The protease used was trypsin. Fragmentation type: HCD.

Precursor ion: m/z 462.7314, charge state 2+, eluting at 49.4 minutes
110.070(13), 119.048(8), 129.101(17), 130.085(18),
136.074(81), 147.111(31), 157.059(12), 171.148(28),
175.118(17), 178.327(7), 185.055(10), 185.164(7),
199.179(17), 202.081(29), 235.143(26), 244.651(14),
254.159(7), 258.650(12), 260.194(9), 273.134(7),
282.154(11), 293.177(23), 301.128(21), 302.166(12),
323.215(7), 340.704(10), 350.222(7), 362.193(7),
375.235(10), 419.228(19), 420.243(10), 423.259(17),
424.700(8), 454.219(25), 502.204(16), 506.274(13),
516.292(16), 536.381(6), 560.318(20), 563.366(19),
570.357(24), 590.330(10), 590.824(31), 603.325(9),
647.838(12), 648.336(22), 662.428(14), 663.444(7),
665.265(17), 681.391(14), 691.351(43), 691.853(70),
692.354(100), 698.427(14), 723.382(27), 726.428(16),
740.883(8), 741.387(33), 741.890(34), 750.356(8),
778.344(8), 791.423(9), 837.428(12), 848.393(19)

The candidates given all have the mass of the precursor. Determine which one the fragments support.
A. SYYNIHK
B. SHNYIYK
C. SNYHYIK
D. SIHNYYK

The answer is C.

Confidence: 0.99
Identified fragments:
* 110.070 = Imm-H
* 129.101 = y1-18
* 130.085 = y1-17
* 136.074 = Imm-Y
* 147.111 = y1
* 185.055 = b2-17
* 202.081 = b2
* 260.194 = y2
* 362.193 = y5^2+
* 423.259 = y3
* 454.219 = parent-17^2+
* 502.204 = b4
* 560.318 = y4
* 665.265 = b5
* 723.382 = y5
* 750.356 = a6
* 778.344 = b6
* 837.428 = y6